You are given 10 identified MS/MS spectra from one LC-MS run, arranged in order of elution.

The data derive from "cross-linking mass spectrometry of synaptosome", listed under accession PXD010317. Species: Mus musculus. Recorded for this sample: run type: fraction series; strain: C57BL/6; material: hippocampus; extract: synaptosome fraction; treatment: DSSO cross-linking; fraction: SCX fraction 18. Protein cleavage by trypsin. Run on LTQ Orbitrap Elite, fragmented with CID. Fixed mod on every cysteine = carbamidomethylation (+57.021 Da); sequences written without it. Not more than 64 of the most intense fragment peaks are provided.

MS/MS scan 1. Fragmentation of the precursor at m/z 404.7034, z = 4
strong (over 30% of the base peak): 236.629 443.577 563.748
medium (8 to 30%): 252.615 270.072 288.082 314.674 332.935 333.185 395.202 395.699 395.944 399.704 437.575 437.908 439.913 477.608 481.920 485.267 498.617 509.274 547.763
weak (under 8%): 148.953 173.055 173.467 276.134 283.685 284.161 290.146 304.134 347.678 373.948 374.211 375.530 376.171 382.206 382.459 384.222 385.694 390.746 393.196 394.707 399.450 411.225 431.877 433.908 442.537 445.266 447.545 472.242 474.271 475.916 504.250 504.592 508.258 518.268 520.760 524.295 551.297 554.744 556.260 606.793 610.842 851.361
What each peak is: y7^2+ at 445.27, y9^2+ +SA at 524.30, y11^3+ +PS at 411.23, y12^3+ +P at 443.58, y12^4+ at 332.94, y13^3+ +D at 481.92, b2 +DG at 173.06, b3 +D at 288.08, b3-H2O at 270.07, y12^4+ M+1 at 333.19
Assignment: DGDPPSSALNHPPRR (85%) or something else (15%)
Mods: none
Calculated mass: 1614.7863 Da

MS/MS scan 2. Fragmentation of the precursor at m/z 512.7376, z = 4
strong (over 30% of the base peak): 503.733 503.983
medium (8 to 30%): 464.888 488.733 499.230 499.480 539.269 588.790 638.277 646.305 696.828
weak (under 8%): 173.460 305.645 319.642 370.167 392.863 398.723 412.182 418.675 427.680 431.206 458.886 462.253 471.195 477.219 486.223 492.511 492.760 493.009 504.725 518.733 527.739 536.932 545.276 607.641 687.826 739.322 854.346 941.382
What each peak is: y7^2+ at 488.73, y8^2+ +L at 545.28, y9^2+ +S at 588.79, y9^3+ at 392.86, y10^2+ +D at 646.31, y10^3+ at 431.21, y11^2+ +T at 696.83, y11^3+ at 464.89, y11-H2O^2+ at 687.83, b4-H2O at 412.18, b6-H2O at 638.28, b6-H2O^2+ at 319.64, b7-H2O at 739.32, b7-H2O^2+ at 370.17, b8-H2O at 854.35, b8-H2O^2+ at 427.68, b9-H2O at 941.38, b9-H2O^2+ at 471.20, b10-H2O^2+ at 527.74
Assignment: EGKDPETDSLDRNETWR (90%)
Mods: none
Calculated mass: 2046.9243 Da

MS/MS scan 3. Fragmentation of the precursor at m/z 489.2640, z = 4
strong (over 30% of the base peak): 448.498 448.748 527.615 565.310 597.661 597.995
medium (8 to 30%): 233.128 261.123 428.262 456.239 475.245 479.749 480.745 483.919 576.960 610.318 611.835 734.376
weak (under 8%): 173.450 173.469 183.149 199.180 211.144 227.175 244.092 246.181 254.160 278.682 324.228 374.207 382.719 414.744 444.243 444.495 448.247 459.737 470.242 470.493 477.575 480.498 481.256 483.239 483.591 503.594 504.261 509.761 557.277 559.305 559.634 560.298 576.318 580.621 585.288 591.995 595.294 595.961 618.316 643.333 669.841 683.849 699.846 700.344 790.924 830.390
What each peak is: y4 at 428.26, y5^2+ +K at 278.68, y11^2+ at 557.28, y13^2+ +PR at 683.85, y13^3+ at 456.24, y14^2+ +T at 734.38, y15^2+ +I at 790.92, y15^3+ at 527.62, y16^3+ +I at 565.31, y17^3+ +P at 597.66, y17^4+ at 448.50, b2 +YP at 261.12, b3 +I at 374.21, b13^2+ at 699.85, a2 at 233.13, internal-PII at 324.23, y17^4+ M+1 at 448.75, y17^3+ M+1 at 598.00, b13^2+ M+1 at 700.34
Assignment: YPIITPRPACGGDKPGVR (90%)
Mods: only the fixed ones
Calculated mass: 1953.0255 Da

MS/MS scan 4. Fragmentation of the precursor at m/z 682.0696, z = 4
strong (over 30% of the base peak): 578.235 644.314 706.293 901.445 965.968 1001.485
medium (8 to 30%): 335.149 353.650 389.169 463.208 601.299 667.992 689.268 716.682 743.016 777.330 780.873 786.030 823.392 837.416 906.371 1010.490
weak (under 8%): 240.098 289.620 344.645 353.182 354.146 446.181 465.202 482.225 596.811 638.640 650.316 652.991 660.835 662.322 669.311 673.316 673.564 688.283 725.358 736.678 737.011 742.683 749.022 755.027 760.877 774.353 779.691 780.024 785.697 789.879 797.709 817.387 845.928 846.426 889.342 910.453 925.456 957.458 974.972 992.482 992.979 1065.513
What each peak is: y2 +CR at 335.15, y3 +Q at 463.21, y4 +D at 578.24, y4^2+ at 289.62, y5 +Q at 706.29, y5^2+ at 353.65, y6 +A at 777.33, y6^2+ at 389.17, y7 +E at 906.37, y18^3+ at 742.68, y19^3+ +E at 785.70, y20^3+ +L at 823.39, b12^2+ at 725.36, b13^2+ +E at 789.88, b14^2+ +L at 846.43, b15^2+ +Q at 910.45, b16^2+ +E at 974.97, b16^3+ at 650.32, b17^2+ +A at 1010.49, b18^3+ +Q at 716.68, b19^3+ +D at 755.03, b20^3+ +Q at 797.71, y3-NH3 at 446.18, y5-H2O at 688.28, y5-NH3 at 689.27, y5-H2O^2+ at 344.65, y7-NH3 at 889.34, b2-H2O at 240.10, b3-H2O at 353.18, b4-H2O at 482.23, b13-H2O^2+ at 780.87, b14-H2O^2+ at 837.42, b15-H2O^2+ at 901.45, b16-H2O^2+ at 965.97, b17-H2O^2+ at 1001.49, b18-H2O^2+ at 1065.51, y18^3+ M+1 at 743.02, y19^3+ M+1 at 786.03
Assignment: EQLEEQASQHRLELQEAQDQCR (99%)
Mods: only the fixed ones
Calculated mass: 2724.2522 Da

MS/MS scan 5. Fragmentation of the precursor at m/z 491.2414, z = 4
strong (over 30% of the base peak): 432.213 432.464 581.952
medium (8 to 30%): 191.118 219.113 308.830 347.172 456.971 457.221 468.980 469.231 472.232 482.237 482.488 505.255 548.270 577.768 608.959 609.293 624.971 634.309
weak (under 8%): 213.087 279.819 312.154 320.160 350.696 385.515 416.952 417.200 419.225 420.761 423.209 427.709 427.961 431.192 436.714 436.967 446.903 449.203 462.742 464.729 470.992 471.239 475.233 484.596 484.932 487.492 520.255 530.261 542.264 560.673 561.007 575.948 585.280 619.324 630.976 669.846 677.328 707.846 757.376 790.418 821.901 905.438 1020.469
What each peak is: y6^2+ at 350.70, y7^2+ +H at 419.23, y7^3+ at 279.82, y8^2+ +S at 462.74, y8^3+ at 308.83, y9^2+ +D at 520.26, y9^3+ at 347.17, y10^2+ +D at 577.77, y10^3+ at 385.52, y11^2+ +L at 634.31, y11^3+ at 423.21, y12^2+ +F at 707.85, y12^3+ at 472.23, y13^2+ +V at 757.38, y13^3+ at 505.26, y14^2+ +E at 821.90, y15^3+ +T at 581.95, y15^4+ at 436.71, y16^3+ +F at 630.98, b2 +AF at 219.11, b3 +T at 320.16, b4 +E at 449.20, b5 +V at 548.27, b4-H2O at 431.19, b5-H2O at 530.26, b6-H2O at 677.33, b7-H2O at 790.42, b8-H2O at 905.44, b9-H2O at 1020.47, a2 at 191.12, y15^4+ M+1 at 436.97
Assignment: AFTEVFLDDSHSPANRR (99%)
Mods: none
Calculated mass: 1960.9391 Da

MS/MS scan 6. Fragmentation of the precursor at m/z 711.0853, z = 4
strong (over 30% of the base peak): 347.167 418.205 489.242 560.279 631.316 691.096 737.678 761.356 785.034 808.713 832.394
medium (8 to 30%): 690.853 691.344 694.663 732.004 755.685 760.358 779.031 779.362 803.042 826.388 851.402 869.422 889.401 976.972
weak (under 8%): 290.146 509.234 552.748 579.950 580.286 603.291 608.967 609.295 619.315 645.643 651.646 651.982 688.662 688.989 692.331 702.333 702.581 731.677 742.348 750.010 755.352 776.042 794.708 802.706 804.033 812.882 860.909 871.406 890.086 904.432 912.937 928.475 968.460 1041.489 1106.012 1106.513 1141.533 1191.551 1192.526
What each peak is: y2 +DR at 290.15, y3 +G at 347.17, y4 +A at 418.21, y5 +A at 489.24, y6 +A at 560.28, y7 +A at 631.32, y8 +E at 760.36, y9 +E at 889.40, y10^2+ +Q at 509.23, y11^2+ +S at 552.75, y12^2+ +L at 609.30, b14^2+ at 812.88, b15^2+ +L at 869.42, b15^3+ at 579.95, b16^2+ +S at 912.94, b16^3+ at 608.97, b17^2+ +Q at 976.97, b17^3+ at 651.65, b18^2+ +E at 1041.49, b18^3+ at 694.66, b19^2+ +E at 1106.01, b19^3+ at 737.68, b20^2+ +A at 1141.53, b20^3+ at 761.36, b21^3+ +A at 785.03, b22^3+ +A at 808.71, b23^3+ +A at 832.39, b24^3+ +G at 851.40, y8-H2O at 742.35, b15-NH3^2+ at 860.91, b16-NH3^2+ at 904.43, b17-NH3^2+ at 968.46, b15^3+ M+1 at 580.29, b17^3+ M+1 at 651.98, b19^2+ M+1 at 1106.51
Assignment: QQMLHAQTFHSDSLLSQEEAAAAGDR (90%)
Mods: none
Calculated mass: 2840.3148 Da

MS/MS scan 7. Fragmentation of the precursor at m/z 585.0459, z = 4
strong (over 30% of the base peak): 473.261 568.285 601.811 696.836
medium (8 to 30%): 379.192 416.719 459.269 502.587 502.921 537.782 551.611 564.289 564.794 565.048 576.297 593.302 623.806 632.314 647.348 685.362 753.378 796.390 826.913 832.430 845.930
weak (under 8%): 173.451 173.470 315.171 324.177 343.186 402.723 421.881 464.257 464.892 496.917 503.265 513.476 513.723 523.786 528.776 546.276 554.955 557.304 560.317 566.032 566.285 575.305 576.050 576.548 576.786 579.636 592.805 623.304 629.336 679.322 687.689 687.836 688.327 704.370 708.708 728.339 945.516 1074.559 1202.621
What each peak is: y9^2+ at 568.29, y9^3+ at 379.19, y10^2+ +Q at 632.31, y10^3+ at 421.88, y11^2+ +E at 696.84, y11^3+ at 464.89, y12^2+ +L at 753.38, y12^3+ at 502.59, y13^2+ +F at 826.91, y13^3+ at 551.61, b5 at 557.30, b7 +GA at 685.36, b7^2+ at 343.19, b8 +F at 832.43, b8^2+ at 416.72, b9 +L at 945.52, b9^2+ at 473.26, b10 +E at 1074.56, b10^2+ at 537.78, b11 +Q at 1202.62, b11^2+ at 601.81, y10-H2O^2+ at 623.30, y10-NH3^2+ at 623.81, y11-H2O^2+ at 687.84, y11-NH3^2+ at 688.33, b9-H2O^2+ at 464.26, b10-H2O^2+ at 528.78, b11-H2O^2+ at 592.81, b11-NH3^2+ at 593.30, y12^3+ M+1 at 502.92
Assignment: ARSLEGAFLEQPEFPQQPHR (90%)
Mods: none
Calculated mass: 2336.1662 Da

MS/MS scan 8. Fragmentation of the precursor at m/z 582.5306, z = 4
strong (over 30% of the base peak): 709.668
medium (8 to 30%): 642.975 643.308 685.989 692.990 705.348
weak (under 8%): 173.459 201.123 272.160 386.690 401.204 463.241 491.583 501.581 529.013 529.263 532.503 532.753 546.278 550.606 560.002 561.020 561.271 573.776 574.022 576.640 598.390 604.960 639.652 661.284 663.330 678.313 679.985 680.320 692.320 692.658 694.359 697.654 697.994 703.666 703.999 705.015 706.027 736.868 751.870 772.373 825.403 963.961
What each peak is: y4 at 546.28, y6 +PE at 772.37, y6^2+ at 386.69, y12^2+ at 694.36, y12^3+ at 463.24, y13^2+ +D at 751.87, y13^3+ at 501.58, y14^2+ +F at 825.40, y14^3+ at 550.61, y15^3+ +Y at 604.96, y16^2+ +N at 963.96, y16^3+ at 642.98, y17^3+ +E at 685.99, y18^3+ +A at 709.67, y18^4+ at 532.50, b2 +SL at 201.12, b3 +A at 272.16, b4 +E at 401.20, b6 +NY at 678.31, b6-NH3 at 661.28, y18^4+ M+1 at 532.75, y16^3+ M+1 at 643.31
Assignment: SLAENYFDSTGRLTPEFSHR (90%)
Mods: none
Calculated mass: 2326.0978 Da

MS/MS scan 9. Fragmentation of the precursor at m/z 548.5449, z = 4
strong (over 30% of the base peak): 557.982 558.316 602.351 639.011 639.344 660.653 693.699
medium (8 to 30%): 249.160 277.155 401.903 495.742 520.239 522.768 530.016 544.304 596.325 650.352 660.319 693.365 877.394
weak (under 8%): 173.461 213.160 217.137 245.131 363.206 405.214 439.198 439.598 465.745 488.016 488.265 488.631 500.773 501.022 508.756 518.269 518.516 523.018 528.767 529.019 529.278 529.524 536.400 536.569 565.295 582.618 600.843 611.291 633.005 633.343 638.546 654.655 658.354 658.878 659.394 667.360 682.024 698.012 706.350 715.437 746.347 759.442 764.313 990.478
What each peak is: y5 at 659.39, y9^2+ at 544.30, y9^3+ at 363.21, y10^2+ +I at 600.84, y11^2+ +D at 658.35, y14^3+ +TRV at 557.98, y15^3+ +D at 596.33, y16^3+ +Q at 639.01, y17^3+ +Y at 693.37, b2 +IY at 277.16, b3 +Q at 405.21, b4 +D at 520.24, a2 at 249.16, y14^3+ M+1 at 558.32, y16^3+ M+1 at 639.34, y17^3+ M+1 at 693.70
Assignment: IYQDTRVDIPSLMQSIRR (90%)
Mods: none
Calculated mass: 2190.1579 Da

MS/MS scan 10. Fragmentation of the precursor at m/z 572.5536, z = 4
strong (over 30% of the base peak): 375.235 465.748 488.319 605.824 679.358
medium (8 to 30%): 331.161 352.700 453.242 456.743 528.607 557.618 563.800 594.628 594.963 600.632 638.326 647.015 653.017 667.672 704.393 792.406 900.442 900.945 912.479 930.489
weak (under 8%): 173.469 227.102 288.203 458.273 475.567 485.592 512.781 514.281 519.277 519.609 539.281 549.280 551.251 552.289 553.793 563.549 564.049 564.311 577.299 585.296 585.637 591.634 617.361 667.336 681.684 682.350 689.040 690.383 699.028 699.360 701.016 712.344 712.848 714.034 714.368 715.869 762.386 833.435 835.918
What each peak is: y2 +IR at 288.20, y3 +S at 375.24, y4 +L at 488.32, y5 +E at 617.36, y6 +S at 704.39, y6^2+ at 352.70, y7 +E at 833.44, y8 +P at 930.49, y8^2+ at 465.75, y9^2+ +F at 539.28, y17^3+ at 653.02, b3 +KSD at 331.16, b10^2+ at 549.28, b11^2+ +L at 605.82, b12^2+ +F at 679.36, b12^3+ at 453.24, b13^3+ +P at 485.59, b14^2+ +E at 792.41, b14^3+ at 528.61, b15^2+ +S at 835.92, b15^3+ at 557.62, b16^2+ +E at 900.44, b16^3+ at 600.63, b17^3+ +L at 638.33, b18^3+ +S at 667.34, y8-H2O at 912.48, y8-H2O^2+ at 456.74, internal-PE at 227.10, b18^3+ M+1 at 667.67, b16^2+ M+1 at 900.95
Assignment: KSDPRDPTSLLFPESELSIR (99%)
Mods: none
Calculated mass: 2286.1856 Da